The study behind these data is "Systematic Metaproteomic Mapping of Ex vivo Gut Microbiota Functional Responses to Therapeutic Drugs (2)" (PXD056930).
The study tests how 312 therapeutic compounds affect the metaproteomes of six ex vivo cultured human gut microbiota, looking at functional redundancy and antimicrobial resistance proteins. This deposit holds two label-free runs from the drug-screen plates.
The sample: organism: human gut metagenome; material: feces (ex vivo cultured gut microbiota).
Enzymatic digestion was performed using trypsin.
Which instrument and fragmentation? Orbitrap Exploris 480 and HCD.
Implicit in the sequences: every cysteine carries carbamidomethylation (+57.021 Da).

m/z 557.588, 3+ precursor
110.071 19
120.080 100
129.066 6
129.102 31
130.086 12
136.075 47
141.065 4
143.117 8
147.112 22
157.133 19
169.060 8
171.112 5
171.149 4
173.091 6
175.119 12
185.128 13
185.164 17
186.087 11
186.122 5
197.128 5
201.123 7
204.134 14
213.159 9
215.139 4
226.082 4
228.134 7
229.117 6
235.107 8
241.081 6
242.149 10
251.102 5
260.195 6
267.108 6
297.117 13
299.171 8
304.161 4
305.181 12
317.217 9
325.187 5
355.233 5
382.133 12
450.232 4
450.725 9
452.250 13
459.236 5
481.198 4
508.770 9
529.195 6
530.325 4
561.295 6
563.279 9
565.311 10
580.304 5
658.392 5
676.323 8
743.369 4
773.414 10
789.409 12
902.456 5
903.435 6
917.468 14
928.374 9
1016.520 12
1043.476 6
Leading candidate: FDEHVGQDYQFTGK
Probability correct: 99%
Alternative assignments: nothing close
Modifications: none
Monoisotopic mass: 1669.7372 Da
Share of listed intensity explained: 50%
Backbone bonds with an ion: 7 of 13
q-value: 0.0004
Neutral mass: 1669.742 Da
Marked peaks: imm H = 110.071, imm F = 120.080, y1-H2O+ = 129.102, y1-NH3+ = 130.086, imm Y = 136.075, y1+ = 147.112, int GQ = 186.087, y2-H2O+ = 186.122, y2+ = 204.134, a2+ = 235.107, int EH = 267.108, y3+ = 305.181, int DEH = 382.133, y4+ = 452.250, y5-NH3+ = 563.279, y5+ = 580.304, y6+ = 743.369, b8+ = 928.374, y9+ = 1043.476